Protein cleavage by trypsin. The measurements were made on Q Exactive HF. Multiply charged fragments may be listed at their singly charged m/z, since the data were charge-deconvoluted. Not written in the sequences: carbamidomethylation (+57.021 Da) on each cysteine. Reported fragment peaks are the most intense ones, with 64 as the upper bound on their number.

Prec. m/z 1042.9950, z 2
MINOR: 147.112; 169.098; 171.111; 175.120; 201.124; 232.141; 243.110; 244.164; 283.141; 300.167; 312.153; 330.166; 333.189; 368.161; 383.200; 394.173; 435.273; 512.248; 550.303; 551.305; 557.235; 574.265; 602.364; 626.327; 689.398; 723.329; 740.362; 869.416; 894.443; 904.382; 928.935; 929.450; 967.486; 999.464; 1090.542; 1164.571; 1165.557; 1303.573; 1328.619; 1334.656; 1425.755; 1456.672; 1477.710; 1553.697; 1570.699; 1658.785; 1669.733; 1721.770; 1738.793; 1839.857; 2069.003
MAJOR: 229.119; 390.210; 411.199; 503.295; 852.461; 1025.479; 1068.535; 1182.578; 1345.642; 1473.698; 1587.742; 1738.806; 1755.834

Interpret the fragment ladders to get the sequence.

The neutral mass calculated from the precursor m/z 1042.9950 and charge 2+ is 2083.975 Da.

Reading the y ions from the C-terminus, with water plus a proton (19.018) as the start:
y1 175.120: +156.102 = R
y2 232.141: +57.021 = G
y3 333.189: +101.048 = T
y4 390.210: +57.021 = G
y5 503.295: +113.085 = L/I
y6 602.364: +99.069 = V
y7 689.398: +87.034 = S
y8 852.461: +163.063 = Y
y9 967.486: +115.025 = D
y10 1068.535: +101.049 = T
y11 1182.578: +114.043 = N
y12 1345.642: +163.064 = Y
y13 1473.698: +128.056 = Q
y14 1587.742: +114.044 = N
y15 1658.785: +71.043 = A
y16 1755.834: +97.049 = P
Last y ion to whole peptide (MH+): 329.15 = a gap that this step does not resolve

b series | from N-terminus | start H+ (1.007):
b2 229.119: +228.112 = perhaps D + L/I, or E + V, or M + P (order unknown)
b3 330.166: +101.047 = T
b? 740.362: +410.196 = a gap that this step does not resolve

These steps get as far as [228.112]TPANQYNTDYSVLGTGR, leaving the gaps open. Leu and Ile weigh the same, so both are written L.

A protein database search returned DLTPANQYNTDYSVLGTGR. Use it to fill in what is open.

228.112 Da is DL, whose residues add up to 228.111.
Whole peptide: calculated 2083.981 Da, measured 2083.975.

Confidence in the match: 0.99
Annotated peaks: 169.098 internal-PA, 171.111 internal-LG, 175.120 y1, 201.124 a2, 229.119 b2, 232.141 y2, 243.110 internal-NQ, 283.141 internal-PAN, 312.153 b3-H2O, 330.166 b3, 333.189 y3, 390.210 y4, 411.199 internal-PANQ, 503.295 y5, 574.265 internal-PANQY, 602.364 y6, 689.398 y7, 723.329 b7-NH3, 740.362 b7, 852.461 y8, 869.416 y16-H2O^2, 967.486 y9, 999.464 b9-H2O, 1068.535 y10, 1164.571 y11-H2O, 1165.557 y11-NH3, 1182.578 y11, 1328.619 y12-NH3, 1345.642 y12, 1456.672 y13-NH3, 1473.698 y13, 1587.742 y14, 1658.785 y15, 1738.806 y16-NH3, 1755.834 y16, 1839.857 y17-NH3